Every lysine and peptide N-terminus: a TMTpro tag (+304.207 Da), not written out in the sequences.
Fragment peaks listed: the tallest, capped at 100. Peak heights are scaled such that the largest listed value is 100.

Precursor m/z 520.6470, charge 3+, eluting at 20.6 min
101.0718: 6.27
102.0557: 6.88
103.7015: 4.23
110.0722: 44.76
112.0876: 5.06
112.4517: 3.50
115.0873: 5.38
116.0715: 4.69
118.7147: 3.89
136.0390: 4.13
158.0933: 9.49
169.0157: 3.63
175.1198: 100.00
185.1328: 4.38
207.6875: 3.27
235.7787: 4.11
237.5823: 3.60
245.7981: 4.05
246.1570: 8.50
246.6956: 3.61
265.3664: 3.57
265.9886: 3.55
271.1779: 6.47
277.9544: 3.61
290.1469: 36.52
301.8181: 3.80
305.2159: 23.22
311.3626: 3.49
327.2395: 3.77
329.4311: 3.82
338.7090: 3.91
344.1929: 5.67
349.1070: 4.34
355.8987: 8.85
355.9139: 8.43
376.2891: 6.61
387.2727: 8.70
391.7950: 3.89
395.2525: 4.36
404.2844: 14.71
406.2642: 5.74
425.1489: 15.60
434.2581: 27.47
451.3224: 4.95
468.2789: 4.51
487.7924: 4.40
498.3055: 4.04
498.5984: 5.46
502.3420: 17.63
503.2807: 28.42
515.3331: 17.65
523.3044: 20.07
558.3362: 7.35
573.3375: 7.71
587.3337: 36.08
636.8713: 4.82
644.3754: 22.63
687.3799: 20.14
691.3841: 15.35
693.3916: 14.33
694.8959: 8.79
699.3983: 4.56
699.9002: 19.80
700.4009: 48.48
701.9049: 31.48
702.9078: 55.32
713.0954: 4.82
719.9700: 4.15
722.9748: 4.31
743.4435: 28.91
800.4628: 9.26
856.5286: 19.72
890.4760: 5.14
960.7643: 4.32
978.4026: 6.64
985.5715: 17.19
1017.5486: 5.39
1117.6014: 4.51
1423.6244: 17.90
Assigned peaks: y(1) +R = 175.1198; y(3) +VI = 387.2727; y(4) +Q = 515.3331; y(5) +E = 644.3754; y(6) +V = 743.4435; y(7) +I = 856.5286; y(8) +E = 985.5715; b(6)^2+ = 523.3044; b(7)^2+ +Q = 587.3337; b(8)^2+ +V = 636.8713; y(1)-NH3 = 158.0933; y(2)-NH3 = 271.1779; y(4)-NH3 = 498.3055; b(2)-NH3 = 558.3362; b(3)-NH3 = 687.3799; b(3)-NH3^2+ = 344.1929; b(4)-NH3 = 800.4628; Imm-Q = 101.0718; Imm-E = 102.0557; Imm-R-NH3 = 112.0876; whole tag = 305.2159
Leading candidate: NREIVEQVIR (prob. 99%)
Mods: only the fixed ones; Chemical formula: C61[13C]7H119N19[15N]2O20; Calculated mass: 1558.9116 Da; Mass error: +4.9 ppm; Share of listed intensity explained: 39%; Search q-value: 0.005; Protein's organism: Mus musculus; Stretches of unproven order: N1-R2

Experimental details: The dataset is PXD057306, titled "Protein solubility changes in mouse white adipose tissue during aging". Species of origin: Mus musculus. Experimental condition: run type: fraction series; material: white adipose tissue; fraction: basic pH reverse phase fraction 26. Cleavage enzyme: trypsin. Fragmentation was carried out by HCD, with Q Exactive HF as the instrument.